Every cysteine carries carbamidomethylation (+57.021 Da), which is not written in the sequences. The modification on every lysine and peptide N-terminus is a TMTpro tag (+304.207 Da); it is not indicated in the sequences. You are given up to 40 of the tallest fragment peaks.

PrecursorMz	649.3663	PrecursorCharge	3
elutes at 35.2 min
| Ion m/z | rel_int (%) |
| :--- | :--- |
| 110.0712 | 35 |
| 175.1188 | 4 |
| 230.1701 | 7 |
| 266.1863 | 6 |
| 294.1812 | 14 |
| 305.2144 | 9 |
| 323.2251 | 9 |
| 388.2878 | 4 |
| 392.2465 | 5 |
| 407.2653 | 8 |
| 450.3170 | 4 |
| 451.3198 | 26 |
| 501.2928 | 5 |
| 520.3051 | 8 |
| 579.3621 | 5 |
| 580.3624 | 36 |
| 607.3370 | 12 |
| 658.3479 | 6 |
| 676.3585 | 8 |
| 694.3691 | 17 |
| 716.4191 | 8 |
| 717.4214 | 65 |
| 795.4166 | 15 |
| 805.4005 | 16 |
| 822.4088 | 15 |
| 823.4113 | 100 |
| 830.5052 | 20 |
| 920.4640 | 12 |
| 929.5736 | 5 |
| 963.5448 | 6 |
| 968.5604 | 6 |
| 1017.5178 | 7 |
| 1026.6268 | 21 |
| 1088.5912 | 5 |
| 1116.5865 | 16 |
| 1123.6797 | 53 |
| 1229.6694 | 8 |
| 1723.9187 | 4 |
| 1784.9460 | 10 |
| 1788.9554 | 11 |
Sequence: SQSSEPPVIHEK (confidence 0.99)
Mods: only the fixed ones
Monoisotopic mass: 1945.0766 Da
Mass error: +0.2 ppm
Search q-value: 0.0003
Taxon: Rattus norvegicus
Measured neutral mass: 1945.077 Da
Fragment matches:
451.32: y1
580.36: y2
717.42: y3
830.51: y4
929.57: y5
1026.63: y6
1123.68: y7
392.25: b1
520.31: b2
607.34: b3
694.37: b4
823.41: b5
920.46: b6
1017.52: b7
1116.59: b8
1229.67: b9
676.36: b4-H2O
805.40: b5-H2O
795.42: a5
1088.59: a8
294.18: PPV internal
407.27: PPVI internal
110.07: H immonium
305.21: cleaved tag

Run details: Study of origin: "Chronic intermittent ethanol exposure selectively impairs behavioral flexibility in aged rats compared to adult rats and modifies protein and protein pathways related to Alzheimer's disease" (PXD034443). Sample from Rattus norvegicus. Recorded for this sample: material: hippocampus; time: young adult (8 weeks old at start); tmt mix: ethanol gavage and water gavage rats; fraction: 19. The sample was digested using trypsin. The peptides were measured on Q Exactive HF.